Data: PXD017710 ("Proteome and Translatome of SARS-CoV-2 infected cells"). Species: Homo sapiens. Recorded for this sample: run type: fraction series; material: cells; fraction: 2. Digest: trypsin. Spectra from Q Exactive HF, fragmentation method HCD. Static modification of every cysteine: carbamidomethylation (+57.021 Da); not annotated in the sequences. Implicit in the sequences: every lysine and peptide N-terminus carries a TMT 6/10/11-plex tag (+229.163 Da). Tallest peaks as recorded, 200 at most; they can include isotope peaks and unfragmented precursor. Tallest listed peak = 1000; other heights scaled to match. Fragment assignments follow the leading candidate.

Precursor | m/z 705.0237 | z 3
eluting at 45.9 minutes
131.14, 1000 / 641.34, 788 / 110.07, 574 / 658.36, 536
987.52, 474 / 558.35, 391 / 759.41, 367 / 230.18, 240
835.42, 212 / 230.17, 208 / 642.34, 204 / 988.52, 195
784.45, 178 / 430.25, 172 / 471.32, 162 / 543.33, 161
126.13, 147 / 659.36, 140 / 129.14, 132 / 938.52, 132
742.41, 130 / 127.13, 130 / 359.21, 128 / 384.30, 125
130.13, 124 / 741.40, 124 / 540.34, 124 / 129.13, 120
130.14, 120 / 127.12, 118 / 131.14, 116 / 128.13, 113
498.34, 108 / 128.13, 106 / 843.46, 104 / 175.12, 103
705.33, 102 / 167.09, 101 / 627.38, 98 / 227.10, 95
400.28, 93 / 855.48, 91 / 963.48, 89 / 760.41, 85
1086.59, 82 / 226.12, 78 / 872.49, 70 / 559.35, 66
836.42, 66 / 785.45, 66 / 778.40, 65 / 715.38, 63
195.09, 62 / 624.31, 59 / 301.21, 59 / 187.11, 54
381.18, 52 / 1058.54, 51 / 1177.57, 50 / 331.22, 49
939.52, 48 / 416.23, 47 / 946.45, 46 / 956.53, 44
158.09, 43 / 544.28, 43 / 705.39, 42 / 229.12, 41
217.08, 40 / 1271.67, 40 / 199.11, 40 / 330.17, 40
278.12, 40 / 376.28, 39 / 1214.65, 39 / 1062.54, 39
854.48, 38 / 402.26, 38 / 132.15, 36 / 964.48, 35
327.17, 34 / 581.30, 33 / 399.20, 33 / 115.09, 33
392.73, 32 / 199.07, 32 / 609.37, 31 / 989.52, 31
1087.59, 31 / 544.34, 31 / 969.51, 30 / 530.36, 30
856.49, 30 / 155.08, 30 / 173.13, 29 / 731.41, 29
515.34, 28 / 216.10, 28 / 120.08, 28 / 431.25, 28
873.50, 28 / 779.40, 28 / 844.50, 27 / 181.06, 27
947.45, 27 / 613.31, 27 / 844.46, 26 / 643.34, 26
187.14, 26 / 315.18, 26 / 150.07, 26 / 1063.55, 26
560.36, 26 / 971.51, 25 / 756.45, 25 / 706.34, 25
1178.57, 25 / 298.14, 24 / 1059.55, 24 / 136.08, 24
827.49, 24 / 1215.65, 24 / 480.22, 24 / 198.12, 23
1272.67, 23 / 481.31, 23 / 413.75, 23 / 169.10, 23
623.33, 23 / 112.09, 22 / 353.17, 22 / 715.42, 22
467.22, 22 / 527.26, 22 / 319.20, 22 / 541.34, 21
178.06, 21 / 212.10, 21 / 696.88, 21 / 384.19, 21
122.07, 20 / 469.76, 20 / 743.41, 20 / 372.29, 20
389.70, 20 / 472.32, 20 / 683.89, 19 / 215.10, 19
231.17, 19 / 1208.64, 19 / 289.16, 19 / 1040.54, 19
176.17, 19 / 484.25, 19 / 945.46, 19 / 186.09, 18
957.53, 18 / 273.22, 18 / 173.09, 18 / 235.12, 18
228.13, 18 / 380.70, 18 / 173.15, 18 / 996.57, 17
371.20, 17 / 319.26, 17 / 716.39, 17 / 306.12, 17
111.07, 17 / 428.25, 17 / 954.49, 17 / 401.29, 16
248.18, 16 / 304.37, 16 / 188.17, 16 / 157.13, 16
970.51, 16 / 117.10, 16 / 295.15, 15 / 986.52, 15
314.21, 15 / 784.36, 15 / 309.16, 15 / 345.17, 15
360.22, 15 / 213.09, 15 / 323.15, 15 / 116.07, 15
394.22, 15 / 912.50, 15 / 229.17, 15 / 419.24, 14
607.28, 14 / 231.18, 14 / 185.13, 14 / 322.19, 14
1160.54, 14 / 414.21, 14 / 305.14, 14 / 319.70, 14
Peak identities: 175.12: y1 +R, 480.22: y4 +TGM[Oxidation], 353.17: y6 2+ +PQ, 359.21: b1 +E, 430.25: b2 +A, 543.33: b3 +L, 658.36: b4 +D, 759.41: b5 +T, 872.49: b6 +I, 987.52: b7 +D, 1086.59: b8 +V, 1214.65: b9 +Q, 1271.67: b10 +G, 158.09: y1-NH3, 315.18: y3-CH4SO, 416.23: y4-CH4SO, 544.28: y5-CH4SO, 641.34: y6-CH4SO, 778.40: y7-CH4SO, 835.42: y8-CH4SO, 963.48: y9-CH4SO, 1062.54: y10-CH4SO, 1177.57: y11-CH4SO, 741.40: b5-H2O, 854.48: b6-H2O, 969.51: b7-H2O, 331.22: a1, 402.26: a2, 515.34: a3, 731.41: a5, 844.50: a6, 309.16: internal PQT-H2O, 323.15: internal QGH, 327.17: internal PQT, 330.17: internal LDT, 384.19: internal PQTG, 110.07: H immonium, 112.09: R-NH3 immonium, 230.17: cleaved tag, 126.13: tag reporter, 127.12: tag reporter, 127.13: tag reporter, 128.13: tag reporter, 128.13: tag reporter, 129.13: tag reporter, 129.14: tag reporter, 130.13: tag reporter, 130.14: tag reporter, 131.14: tag reporter, 131.14: tag reporter, 111.07: H immonium isotope, 132.15: tag reporter isotope, 231.17: cleaved tag isotope, 360.22: b1 isotope, 431.25: b2 isotope, 544.34: b3 isotope, 642.34: y6-CH4SO isotope, 643.34: y6-CH4SO 2nd isotope, 659.36: b4 isotope, 760.41: b5 isotope, 779.40: y7-CH4SO isotope, 836.42: y8-CH4SO isotope, 873.50: b6 isotope, 964.48: y9-CH4SO isotope, 970.51: b7-H2O isotope, 988.52: b7 isotope, 989.52: b7 2nd isotope, 1063.55: y10-CH4SO isotope, 1087.59: b8 isotope, 1178.57: y11-CH4SO isotope, 1215.65: b9 isotope, 1272.67: b10 isotope
Ranked matches:
1. EALDTIDVQGHPQTGM[Oxidation]R - very high, 99%
Formula: C85[13C]4H146N25[15N]O31S
Calculated mass: 2112.0473 Da
Precursor error: +1.0 ppm
Explained intensity: 61%
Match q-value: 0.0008
Protein: Transforming acidic coiled-coil-containing protein 2 (TACC2, O95359)
Position in protein: 365-381
Organism: Homo sapiens
Residues the ladder does not order: P12-Q13, T14-M16